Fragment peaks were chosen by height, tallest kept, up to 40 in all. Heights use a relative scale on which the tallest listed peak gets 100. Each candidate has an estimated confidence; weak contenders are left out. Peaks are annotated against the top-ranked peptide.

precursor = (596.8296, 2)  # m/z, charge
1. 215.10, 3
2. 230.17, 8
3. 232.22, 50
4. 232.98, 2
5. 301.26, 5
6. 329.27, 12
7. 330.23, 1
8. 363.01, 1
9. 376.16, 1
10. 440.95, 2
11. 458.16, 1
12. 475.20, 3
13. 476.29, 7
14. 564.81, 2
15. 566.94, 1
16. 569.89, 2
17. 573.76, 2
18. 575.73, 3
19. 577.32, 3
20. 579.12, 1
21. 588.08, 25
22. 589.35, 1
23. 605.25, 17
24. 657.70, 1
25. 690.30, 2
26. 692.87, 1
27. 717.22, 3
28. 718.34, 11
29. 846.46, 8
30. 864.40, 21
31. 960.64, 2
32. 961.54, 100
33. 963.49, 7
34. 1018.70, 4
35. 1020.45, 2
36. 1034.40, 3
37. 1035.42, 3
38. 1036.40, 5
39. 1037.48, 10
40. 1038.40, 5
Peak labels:
mz,ion
215.10,y2-NH3+
232.22,y2+
301.26,a1+
329.27,b1+
475.20,y4+
476.29,b2+
577.32,a3+
605.25,b3+
717.22,y6+
718.34,b4+
846.46,b5+
864.40,y7+
961.54,b6+
1018.70,b7+
Ranked matches:
* [TMT6plex]-VFEIQDGR - confident
PTMs: a TMT 6/10/11-plex tag on the N-terminus | Chemical formula: C50[13C]4H86N13[15N]O16 | Theoretical neutral mass: 1191.6451 Da | Mass error: -0.4 ppm | Matched intensity: 72% | Species: Paratrimastix pyriformis | Observed mass: 1191.645 Da | Order not shown by the fragments: none

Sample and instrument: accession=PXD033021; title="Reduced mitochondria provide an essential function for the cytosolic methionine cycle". The origin of the sample is Paratrimastix pyriformis. Conditions of this sample: material: cells; tmt channels: differential centrifugation subcellular fractions (LOPIT). Protein cleavage by trypsin. The spectra come from Orbitrap Fusion, and fragmentation was by CID. The fragment scans are low resolution (about ±0.5 m/z).